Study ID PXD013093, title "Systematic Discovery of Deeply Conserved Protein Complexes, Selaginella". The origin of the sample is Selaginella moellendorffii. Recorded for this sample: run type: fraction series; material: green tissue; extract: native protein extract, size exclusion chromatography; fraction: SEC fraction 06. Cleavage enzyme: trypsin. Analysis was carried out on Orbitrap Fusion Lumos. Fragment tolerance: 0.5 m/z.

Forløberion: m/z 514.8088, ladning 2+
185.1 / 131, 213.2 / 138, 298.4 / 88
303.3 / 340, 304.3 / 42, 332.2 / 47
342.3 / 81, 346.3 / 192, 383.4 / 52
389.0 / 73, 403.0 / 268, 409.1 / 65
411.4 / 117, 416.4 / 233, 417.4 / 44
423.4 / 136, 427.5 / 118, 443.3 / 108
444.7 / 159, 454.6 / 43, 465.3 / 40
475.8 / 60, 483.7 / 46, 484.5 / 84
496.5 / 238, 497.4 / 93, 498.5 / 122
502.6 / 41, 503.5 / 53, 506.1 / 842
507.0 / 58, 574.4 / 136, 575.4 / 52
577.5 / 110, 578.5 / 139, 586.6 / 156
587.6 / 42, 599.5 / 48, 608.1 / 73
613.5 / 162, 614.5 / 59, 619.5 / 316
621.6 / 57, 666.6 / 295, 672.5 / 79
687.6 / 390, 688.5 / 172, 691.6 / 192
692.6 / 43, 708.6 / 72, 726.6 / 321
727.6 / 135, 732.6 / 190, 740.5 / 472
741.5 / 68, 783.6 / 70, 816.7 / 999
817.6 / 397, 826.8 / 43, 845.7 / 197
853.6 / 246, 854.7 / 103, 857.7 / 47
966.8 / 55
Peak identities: {"b2": 213.2, "y3": 303.3, "b3": 342.3, "y8++": 409.1, "y4": 416.4, "y4 isotope": 417.4, "b4": 443.3, "b5-H2O": 496.5, "b5-H2O isotope": 497.4, "y5-NH3": 498.5, "precursor-H2O++": 506.1, "y6": 586.6, "y6 isotope": 587.6, "b6": 613.5, "b6 isotope": 614.5, "y7": 687.6, "y7 isotope": 688.5, "b7-H2O": 708.6, "b7": 726.6, "b7 isotope": 727.6, "b8": 783.6, "y8": 816.7, "y8 isotope": 817.6, "b9": 854.7}
Peptide call: LVETAVLGAR 85% / VLVVSEVGAR 10%
More than one sequence is compatible with the scan.
Mods: none
Calculated mass: 1027.6026 Da
Explained intensity: 53%
Bond coverage: 7 of 9
Precursor neutral mass: 1027.603 Da